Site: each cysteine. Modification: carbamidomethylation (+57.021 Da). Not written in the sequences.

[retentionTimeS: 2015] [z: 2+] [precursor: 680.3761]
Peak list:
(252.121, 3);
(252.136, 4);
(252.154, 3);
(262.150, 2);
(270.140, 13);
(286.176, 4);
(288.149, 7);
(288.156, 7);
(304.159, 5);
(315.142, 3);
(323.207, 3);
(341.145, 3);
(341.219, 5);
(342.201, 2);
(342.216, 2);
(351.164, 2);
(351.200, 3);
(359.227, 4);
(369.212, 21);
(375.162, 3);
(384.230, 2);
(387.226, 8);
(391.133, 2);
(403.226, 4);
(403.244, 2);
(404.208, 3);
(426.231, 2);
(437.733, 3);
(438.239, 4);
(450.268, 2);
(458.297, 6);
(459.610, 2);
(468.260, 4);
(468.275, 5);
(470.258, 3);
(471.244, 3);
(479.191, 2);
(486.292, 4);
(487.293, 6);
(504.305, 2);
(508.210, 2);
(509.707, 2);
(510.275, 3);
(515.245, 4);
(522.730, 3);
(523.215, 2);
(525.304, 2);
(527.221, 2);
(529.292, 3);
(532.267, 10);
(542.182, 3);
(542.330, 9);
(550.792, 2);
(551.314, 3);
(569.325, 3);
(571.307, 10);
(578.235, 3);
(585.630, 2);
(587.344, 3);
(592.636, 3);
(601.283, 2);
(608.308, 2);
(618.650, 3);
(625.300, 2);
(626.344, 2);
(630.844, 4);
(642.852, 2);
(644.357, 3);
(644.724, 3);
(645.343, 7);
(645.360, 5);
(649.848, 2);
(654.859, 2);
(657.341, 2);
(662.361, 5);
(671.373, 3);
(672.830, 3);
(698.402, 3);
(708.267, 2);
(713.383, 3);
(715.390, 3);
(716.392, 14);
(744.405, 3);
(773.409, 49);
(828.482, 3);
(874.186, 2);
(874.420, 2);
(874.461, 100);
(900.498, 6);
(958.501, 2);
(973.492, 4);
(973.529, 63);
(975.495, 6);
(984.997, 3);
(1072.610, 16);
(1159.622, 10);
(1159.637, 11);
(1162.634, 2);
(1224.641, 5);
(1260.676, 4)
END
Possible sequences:
- VTSVVTGALEVER	confident
Modifications: none
Calculated mass: 1358.7405 Da
Error: -2.1 ppm
Intensity explained: 65%
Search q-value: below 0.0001
Protein match: Isoleucine--tRNA ligase (ileS, Q9AAA5)
Protein positions: 852-864
Observed mass: 1358.738 Da
Residues the ladder does not order: E12-R13
Identified fragments:
304.159: y2 +ER
403.226: y3 +V
532.267: y4 +E
645.360: y5 +L
716.392: y6 +A
773.409: y7 +G
874.461: y8 +T
437.733: y8²⁺
973.529: y9 +V
1072.610: y10 +V
1159.637: y11 +S
1260.676: y12 +T
630.844: y12²⁺
288.156: b3 +VTS
387.226: b4 +V
486.292: b5 +V
587.344: b6 +T
644.357: b7 +G
715.390: b8 +A
828.482: b9 +L
515.245: y4-NH3
571.307: y11-H2O²⁺
270.140: b3-H2O
369.212: b4-H2O
468.275: b5-H2O
569.325: b6-H2O
626.344: b7-H2O
359.227: a4
458.297: a5
671.373: prec-H2O²⁺
286.176: internal-SVV
342.201: internal-LEV
471.244: internal-LEVE

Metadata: In terms of species, the sample is from Caulobacter vibrioides NA1000. Conditions of this sample: strain: NA1000; medium: PYE. The protease here was trypsin. Measured on timsTOF Pro.